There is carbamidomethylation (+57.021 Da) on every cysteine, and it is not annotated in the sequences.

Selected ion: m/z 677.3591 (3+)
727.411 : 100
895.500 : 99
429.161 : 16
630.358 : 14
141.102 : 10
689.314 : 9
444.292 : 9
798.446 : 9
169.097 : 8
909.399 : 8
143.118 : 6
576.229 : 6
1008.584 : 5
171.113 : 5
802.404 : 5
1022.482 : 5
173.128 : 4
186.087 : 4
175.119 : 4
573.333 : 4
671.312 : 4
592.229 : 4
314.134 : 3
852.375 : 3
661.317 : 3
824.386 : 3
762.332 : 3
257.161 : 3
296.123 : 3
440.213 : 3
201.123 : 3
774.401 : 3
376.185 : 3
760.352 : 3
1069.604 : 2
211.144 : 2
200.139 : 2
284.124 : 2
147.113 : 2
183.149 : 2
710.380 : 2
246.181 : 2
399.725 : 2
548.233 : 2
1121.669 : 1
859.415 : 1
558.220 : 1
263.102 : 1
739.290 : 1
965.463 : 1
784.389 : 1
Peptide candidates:
* AVYPSEDFLLPAPGEGVLR - near certain
Explained intensity: 86%
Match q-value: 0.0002
Observed mass: 2029.055 Da
Residues whose order the peaks leave open: A1-V2, Y3-D7, G16-L18
Ions assigned: {"141.102": "internal PA-28", "143.118": "a2", "169.097": "internal PA", "171.113": "b2", "175.119": "y1", "183.149": "internal LP-28", "211.144": "internal LP", "263.102": "internal DF", "284.124": "internal PGE", "296.123": "internal PSE-18", "314.134": "internal PSE", "376.185": "internal DFL", "399.725": "y8(2+)", "429.161": "internal PSED", "440.213": "internal PGEGV", "444.292": "y4", "573.333": "y5", "576.229": "internal PSEDF", "630.358": "y6", "689.314": "internal PSEDFL", "710.380": "y7-17", "727.411": "y7", "762.332": "b7", "798.446": "y8", "895.500": "y9", "909.399": "b8", "1008.584": "y10", "1022.482": "b9", "1121.669": "y11"}

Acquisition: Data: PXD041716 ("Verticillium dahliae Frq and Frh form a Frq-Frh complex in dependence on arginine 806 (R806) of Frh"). The sample was sourced from Verticillium dahliae JR2. The enzyme used for digestion was trypsin. The spectra were recorded on Q Exactive HF. Peaks come from MaxQuant's processed lists, in which most multiply charged fragments are given as 1+.